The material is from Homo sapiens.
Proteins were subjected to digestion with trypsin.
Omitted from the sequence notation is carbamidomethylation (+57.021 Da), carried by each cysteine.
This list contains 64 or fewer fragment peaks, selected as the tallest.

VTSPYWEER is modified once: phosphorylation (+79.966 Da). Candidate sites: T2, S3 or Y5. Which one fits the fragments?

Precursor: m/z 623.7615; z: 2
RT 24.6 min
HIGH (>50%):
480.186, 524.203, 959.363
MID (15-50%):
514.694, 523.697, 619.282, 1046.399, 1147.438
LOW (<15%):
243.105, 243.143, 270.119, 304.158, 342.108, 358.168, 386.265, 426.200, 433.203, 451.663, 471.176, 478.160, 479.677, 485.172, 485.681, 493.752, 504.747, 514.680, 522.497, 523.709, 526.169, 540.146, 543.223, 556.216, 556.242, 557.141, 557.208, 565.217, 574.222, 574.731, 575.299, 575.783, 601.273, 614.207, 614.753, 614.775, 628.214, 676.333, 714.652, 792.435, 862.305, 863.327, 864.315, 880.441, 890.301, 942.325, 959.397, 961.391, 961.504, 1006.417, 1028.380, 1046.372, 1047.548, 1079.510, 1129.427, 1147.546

The observation of y6++ at 480.186, y5 at 862.305 and y6 at 959.363 is consistent with Y5 and inconsistent with S3. Putting the modification on Y5 matches y6++ at 480.186, y7++ at 523.697 and y6 at 959.363; putting it on T2 does not. site: Y5 | peptide: VTSPY(ph)WEER.

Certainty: near certain
Annotation: 480.186 = y6++, 959.363 = y6, 619.282 = y4, 523.697 = y7++, 1046.399 = y7, 1147.438 = y8, 514.694 = y7-H2O++, 614.753 = parent-H2O++, 565.217 = y8-H2O++, 574.222 = y8++, 942.325 = y6-NH3, 862.305 = y5, 433.203 = y3, 1129.427 = y8-H2O, 471.176 = y6-H2O++, 304.158 = y2, 1028.380 = y7-H2O, 601.273 = y4-H2O